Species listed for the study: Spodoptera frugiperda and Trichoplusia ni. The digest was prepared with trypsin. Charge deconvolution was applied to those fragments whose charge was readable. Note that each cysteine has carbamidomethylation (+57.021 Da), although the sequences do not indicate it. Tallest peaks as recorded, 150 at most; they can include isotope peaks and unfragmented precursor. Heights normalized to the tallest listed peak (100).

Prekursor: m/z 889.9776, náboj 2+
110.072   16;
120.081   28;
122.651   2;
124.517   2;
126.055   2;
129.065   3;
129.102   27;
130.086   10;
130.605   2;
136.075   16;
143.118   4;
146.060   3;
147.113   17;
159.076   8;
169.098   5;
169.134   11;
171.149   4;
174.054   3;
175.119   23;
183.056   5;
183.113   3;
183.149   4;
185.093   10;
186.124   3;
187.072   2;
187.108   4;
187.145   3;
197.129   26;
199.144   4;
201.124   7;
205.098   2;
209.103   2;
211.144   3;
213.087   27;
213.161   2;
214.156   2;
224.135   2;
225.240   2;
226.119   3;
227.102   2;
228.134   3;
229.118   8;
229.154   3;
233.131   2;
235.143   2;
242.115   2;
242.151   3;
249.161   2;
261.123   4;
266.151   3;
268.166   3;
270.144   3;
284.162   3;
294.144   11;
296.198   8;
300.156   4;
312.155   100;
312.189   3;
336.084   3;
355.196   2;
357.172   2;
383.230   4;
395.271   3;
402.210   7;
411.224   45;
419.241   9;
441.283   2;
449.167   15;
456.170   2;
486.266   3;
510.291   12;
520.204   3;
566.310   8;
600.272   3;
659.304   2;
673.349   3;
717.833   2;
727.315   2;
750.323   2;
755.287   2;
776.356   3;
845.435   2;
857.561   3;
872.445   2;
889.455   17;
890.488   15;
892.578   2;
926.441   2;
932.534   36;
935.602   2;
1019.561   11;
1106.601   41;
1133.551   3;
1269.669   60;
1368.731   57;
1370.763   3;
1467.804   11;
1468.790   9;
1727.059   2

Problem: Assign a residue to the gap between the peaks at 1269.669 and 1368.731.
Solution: Peak-to-peak difference 99.062; matches valine (V), residue mass 99.068.

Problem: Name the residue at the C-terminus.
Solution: Arginine (R).

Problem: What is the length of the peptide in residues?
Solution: It has 16 residues.

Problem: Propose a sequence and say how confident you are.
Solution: {"DPVVVYSSPGLVFPFR": 0.99}

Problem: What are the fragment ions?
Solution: {"120.081": "Imm-F", "136.075": "Imm-Y", "169.134": "int PV-CO", "171.149": "int VV-CO", "175.119": "y_1", "185.093": "a_2", "197.129": "int PV", "199.144": "int VV", "213.087": "b_2", "213.161": "int LV", "242.115": "int SPG", "268.166": "int PGL", "284.162": "a_3", "294.144": "b_3-H2O", "296.198": "int PVV", "312.155": "b_3", "355.196": "int SPGL", "383.230": "a_4", "402.210": "y_3-NH3", "411.224": "b_4", "419.241": "y_3", "510.291": "b_5", "566.310": "y_4", "932.534": "y_8", "1019.561": "y_9", "1106.601": "y_10", "1269.669": "y_11", "1368.731": "y_12", "1467.804": "y_13"}

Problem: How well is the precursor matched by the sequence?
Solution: Referenced to the computed m/z of 889.9774, the error is +0.2 ppm.

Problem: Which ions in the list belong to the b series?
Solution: b2, b3, b4 and b5.